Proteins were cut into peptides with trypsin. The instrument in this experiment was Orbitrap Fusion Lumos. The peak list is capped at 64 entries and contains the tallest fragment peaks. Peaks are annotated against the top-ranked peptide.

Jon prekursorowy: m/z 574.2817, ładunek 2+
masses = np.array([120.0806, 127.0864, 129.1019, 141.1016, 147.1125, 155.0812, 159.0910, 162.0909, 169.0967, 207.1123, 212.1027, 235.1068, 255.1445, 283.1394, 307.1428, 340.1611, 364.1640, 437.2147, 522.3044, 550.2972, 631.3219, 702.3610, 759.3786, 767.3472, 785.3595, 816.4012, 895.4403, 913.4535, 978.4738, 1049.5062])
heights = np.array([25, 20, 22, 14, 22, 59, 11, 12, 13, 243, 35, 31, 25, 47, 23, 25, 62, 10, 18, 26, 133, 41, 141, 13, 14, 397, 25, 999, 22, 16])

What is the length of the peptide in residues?
Length: 12 residues.

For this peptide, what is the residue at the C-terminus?
K (lysine).

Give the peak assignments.
m/z 147.1125: y1
m/z 307.1428: y2
m/z 364.1640: y3
m/z 631.3219: y6
m/z 702.3610: y7
m/z 759.3786: y8
m/z 816.4012: y9
m/z 913.4535: y10
m/z 235.1068: b2
m/z 129.1019: y1-H2O
m/z 207.1123: a2
m/z 127.0864: internal-PG-CO
m/z 155.0812: internal-PG
m/z 212.1027: internal-PGG
m/z 283.1394: internal-PGGA
m/z 340.1611: internal-PGGAG
m/z 437.2147: internal-PGGAGP
m/z 120.0806: F immonium

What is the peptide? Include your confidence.
SFPGGAGPLGC(cam)K [almost certain, 99%]